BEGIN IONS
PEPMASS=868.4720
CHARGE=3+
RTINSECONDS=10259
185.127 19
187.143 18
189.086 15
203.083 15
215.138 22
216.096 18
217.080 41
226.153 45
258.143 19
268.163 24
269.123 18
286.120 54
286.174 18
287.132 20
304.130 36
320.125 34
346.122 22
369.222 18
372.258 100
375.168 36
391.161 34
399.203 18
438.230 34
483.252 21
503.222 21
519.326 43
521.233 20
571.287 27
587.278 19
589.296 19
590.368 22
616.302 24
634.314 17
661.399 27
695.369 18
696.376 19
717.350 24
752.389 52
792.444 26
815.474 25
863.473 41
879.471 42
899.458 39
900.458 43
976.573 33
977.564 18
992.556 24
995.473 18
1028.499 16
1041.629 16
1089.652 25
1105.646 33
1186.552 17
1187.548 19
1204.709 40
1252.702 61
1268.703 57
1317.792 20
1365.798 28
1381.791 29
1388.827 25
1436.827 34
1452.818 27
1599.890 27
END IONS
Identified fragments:
mz,ion
372.258,y_3 +PKK
519.326,y_4 +F
590.368,y_5 +A
661.399,y_6 +A
879.471,y_8 +AM[Oxidation]
992.556,y_9 +L
1105.646,y_10 +L
1268.703,y_11 +Y
1381.791,y_12 +I
1452.818,y_13 +A
304.130,b_3 +ATM
375.168,b_4 +A
589.296,b_6 +LT
815.474,y_8-64
1204.709,y_11-64
1317.792,y_12-64
1388.827,y_13-64
286.120,b_3-18
571.287,b_6-18
899.458,b_10-18
216.096,int GGT
268.163,int ALT-18
286.174,int ALT
287.132,int GGTA
900.458,b_10-18 13C
Best hit: ATMALTLGGTAYAIYLLAM[Oxidation]AAFPKK, 99%
Modifications: oxidation on M19
Elemental formula: C121H195N27O32S2
Mass error: +1.5 ppm
Intensity explained: 46%
Backbone bonds with an ion: 13 of 24
Protein: Cytochrome c oxidase subunit 7A2, mitochondrial (Cox7a2, P48771)
Protein's organism: Mus musculus
Precursor neutral mass: 2602.394 Da

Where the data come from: Organism: Mus musculus. Protease: trypsin. Mass spectrometer Q Exactive Plus, fragmentation HCD.